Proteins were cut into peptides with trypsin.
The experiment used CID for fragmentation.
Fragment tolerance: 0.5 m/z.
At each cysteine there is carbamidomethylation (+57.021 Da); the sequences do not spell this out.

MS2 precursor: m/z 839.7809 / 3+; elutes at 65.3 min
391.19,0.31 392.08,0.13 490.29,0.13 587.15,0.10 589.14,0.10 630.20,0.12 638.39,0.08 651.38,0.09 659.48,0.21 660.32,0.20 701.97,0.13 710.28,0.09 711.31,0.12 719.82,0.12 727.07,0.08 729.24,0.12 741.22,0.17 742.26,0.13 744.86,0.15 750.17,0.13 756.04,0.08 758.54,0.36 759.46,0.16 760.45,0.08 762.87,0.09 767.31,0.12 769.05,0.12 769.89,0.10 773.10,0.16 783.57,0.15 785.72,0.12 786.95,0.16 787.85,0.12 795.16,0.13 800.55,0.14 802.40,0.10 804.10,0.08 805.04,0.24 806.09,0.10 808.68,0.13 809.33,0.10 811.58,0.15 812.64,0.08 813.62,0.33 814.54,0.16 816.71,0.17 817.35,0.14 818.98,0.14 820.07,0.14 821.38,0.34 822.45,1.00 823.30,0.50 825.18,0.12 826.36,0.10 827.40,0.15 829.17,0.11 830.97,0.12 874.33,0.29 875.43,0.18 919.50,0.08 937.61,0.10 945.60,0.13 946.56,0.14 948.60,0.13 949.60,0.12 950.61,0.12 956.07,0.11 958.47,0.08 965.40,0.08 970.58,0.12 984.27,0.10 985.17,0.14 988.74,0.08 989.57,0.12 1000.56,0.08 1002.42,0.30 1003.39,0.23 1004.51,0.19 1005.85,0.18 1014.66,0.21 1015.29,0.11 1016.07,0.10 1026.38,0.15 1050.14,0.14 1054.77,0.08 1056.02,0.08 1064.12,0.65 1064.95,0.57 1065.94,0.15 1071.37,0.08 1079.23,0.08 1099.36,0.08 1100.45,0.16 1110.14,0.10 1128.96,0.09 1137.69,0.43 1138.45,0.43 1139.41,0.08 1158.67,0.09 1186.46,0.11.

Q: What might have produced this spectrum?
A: VKVYPEGSNEAVEIGAGDLVVFPK (99%)

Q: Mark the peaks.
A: y(3) at 391.19; y(4) or b(4) at 490.29; b(5) at 587.15; y(5) at 589.14; b(13)++ at 701.97; b(14)++ at 758.54; b(15)++ at 786.95; y(7) at 817.35; b(16)++ at 822.45; y(8) at 874.33; y(8) iso1 at 875.43; y(9) at 945.60; y(10) at 1002.42; y(10) iso1 at 1003.39; y(20)++ or b(20)++ at 1014.66; b(21)++ at 1064.12; b(22)++ at 1137.69

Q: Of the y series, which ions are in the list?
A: y3, y5, y7, y8, y9 and y10.

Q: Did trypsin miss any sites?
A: Total missed: 1 (after K2).

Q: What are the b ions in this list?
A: b5, b13, b14, b15, b16, b21 and b22.